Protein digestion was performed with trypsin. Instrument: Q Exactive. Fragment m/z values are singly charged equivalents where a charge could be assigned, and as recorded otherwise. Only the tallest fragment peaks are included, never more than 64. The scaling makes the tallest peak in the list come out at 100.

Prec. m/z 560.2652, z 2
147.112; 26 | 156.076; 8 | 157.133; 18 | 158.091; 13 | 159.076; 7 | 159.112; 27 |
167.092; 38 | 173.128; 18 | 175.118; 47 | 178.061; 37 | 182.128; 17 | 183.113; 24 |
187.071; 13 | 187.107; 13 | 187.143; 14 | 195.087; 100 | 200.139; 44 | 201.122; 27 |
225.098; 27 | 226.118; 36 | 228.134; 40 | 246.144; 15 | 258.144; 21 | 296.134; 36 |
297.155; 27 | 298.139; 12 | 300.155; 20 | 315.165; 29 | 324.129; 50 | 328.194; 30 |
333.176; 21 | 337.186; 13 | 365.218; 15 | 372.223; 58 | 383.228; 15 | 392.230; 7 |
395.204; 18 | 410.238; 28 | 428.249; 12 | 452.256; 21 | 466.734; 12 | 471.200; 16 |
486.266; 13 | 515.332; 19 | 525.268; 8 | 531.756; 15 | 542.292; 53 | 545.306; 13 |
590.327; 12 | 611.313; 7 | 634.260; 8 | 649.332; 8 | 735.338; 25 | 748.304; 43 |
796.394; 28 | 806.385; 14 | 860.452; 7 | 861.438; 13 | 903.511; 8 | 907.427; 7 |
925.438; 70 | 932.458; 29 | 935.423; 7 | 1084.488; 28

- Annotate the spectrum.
  m/z 147.112: y1
m/z 372.223: y3
m/z 486.266: y4
m/z 649.332: y5
m/z 796.394: y6
m/z 925.438: y7
m/z 531.756: y8²⁺
m/z 195.087: b2
m/z 324.129: b3
m/z 471.200: b4
m/z 634.260: b5
m/z 748.304: b6
m/z 258.144: y2-NH3
m/z 907.427: y7-H2O
m/z 167.092: a2
m/z 296.134: a3

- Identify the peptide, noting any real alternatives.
  GHEFYNPQK (prob. 99%)

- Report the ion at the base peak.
  You are looking at b2 at m/z 195.087, which corresponds to the first 2 residues (GH), charge 1+.

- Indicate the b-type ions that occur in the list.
  b2, b3, b4, b5 and b6.